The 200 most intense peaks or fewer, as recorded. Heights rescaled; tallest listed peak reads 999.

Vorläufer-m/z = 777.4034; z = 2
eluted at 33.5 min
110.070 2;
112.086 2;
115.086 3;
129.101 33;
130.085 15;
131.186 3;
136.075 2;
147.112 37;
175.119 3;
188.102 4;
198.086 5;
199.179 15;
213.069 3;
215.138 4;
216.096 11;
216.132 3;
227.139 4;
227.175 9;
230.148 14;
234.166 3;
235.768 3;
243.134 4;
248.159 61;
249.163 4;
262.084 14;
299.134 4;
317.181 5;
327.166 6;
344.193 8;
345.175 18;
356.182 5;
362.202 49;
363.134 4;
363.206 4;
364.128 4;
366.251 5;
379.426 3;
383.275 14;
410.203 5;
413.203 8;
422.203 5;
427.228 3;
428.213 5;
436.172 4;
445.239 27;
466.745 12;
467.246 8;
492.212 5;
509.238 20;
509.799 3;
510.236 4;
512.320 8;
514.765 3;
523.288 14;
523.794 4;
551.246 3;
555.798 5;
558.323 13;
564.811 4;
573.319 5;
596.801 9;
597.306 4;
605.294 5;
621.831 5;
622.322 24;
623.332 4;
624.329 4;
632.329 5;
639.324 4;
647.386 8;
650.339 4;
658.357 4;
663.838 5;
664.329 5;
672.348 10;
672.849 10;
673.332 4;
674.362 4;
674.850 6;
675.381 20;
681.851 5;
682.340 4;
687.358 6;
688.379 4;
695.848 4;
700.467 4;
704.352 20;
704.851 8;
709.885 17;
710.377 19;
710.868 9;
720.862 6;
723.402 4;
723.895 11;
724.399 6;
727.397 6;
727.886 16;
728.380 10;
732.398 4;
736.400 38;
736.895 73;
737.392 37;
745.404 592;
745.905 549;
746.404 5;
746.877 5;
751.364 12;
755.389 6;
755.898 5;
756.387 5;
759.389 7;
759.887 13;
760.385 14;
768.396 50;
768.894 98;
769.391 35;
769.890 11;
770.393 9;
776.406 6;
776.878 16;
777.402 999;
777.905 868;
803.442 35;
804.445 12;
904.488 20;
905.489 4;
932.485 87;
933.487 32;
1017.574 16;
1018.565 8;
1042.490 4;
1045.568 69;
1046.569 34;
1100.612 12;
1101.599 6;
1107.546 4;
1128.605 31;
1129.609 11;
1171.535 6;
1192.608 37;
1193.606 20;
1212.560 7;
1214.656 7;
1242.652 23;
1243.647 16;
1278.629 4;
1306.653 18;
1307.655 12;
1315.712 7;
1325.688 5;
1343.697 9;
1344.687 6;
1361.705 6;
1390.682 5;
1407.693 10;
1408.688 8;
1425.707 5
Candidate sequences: {"LLREYQELM(ox)NTK": "almost certain, 99%"}
Elemental formula: C67H112N18O22S
Share of listed intensity explained: 88%
Backbone bonds with an ion: 11 of 11
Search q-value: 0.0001
Protein: Keratin, type II cytoskeletal 5 (KRT5, P13647)
Taxon: Homo sapiens
Neutral mass: 1552.792 Da
Residues whose order the peaks leave open: none
Annotated peaks: [(112.086, "R-NH3 immonium"), (129.101, "y1-H2O"), (130.085, "y1-NH3"), (136.075, "Y immonium"), (147.112, "y1"), (188.102, "NT-CO internal"), (198.086, "NT-H2O internal"), (199.179, "a2"), (215.138, "EL-CO internal"), (216.096, "NT internal"), (227.175, "b2"), (230.148, "y2-H2O"), (243.134, "EL internal"), (248.159, "y2"), (249.163, "y2 iso1"), (262.084, "M(ox)N internal"), (344.193, "y3-H2O"), (345.175, "y3-NH3"), (362.202, "y3"), (363.134, "M(ox)NT internal"), (363.206, "y3 iso1"), (366.251, "b3-NH3"), (383.275, "b3"), (445.239, "y4-CH4SO"), (466.745, "b7^2"), (467.246, "b7^2 iso1"), (492.212, "y4-NH3"), (509.238, "y4"), (512.320, "b4"), (523.288, "b8^2"), (523.794, "b8^2 iso1"), (558.323, "y5-CH4SO"), (596.801, "b9^2"), (597.306, "b9^2 iso1"), (605.294, "y5-NH3"), (622.322, "y5"), (623.332, "y5 iso1"), (647.386, "a5"), (658.357, "b5-NH3"), (675.381, "b5"), (704.352, "b11^2"), (704.851, "b11^2 iso1"), (720.862, "y11^2"), (745.404, "prec-CH4SO^2"), (745.905, "prec-CH4SO^2 iso1"), (746.404, "prec-CH4SO^2 iso2"), (751.364, "y6"), (768.396, "prec-H2O^2"), (768.894, "prec-NH3^2"), (769.391, "prec-NH3^2 iso1"), (769.890, "prec-NH3^2 iso2"), (770.393, "prec-NH3^2 iso3"), (777.402, "prec^2"), (777.905, "prec^2 iso1"), (803.442, "b6"), (804.445, "b6 iso1"), (904.488, "a7"), (905.489, "a7 iso1"), (932.485, "b7"), (933.487, "b7 iso1"), (1017.574, "a8"), (1042.490, "y8"), (1045.568, "b8"), (1046.569, "b8 iso1"), (1128.605, "b9-CH4SO"), (1129.609, "b9-CH4SO iso1"), (1171.535, "y9"), (1192.608, "b9"), (1193.606, "b9 iso1"), (1242.652, "b10-CH4SO"), (1243.647, "b10-CH4SO iso1"), (1306.653, "b10"), (1307.655, "b10 iso1"), (1343.697, "b11-CH4SO"), (1390.682, "b11-NH3"), (1407.693, "b11"), (1408.688, "b11 iso1")]

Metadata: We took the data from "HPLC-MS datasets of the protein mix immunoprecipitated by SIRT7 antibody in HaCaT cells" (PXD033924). This one is from Homo sapiens. The sample: strain: HaCaT; material: keratinocyte cell lysate; medium: DMEM with 10% fetal bovine serum. The protein sample was treated with trypsin for digestion. Instrument: Orbitrap Fusion (fragmentation by HCD).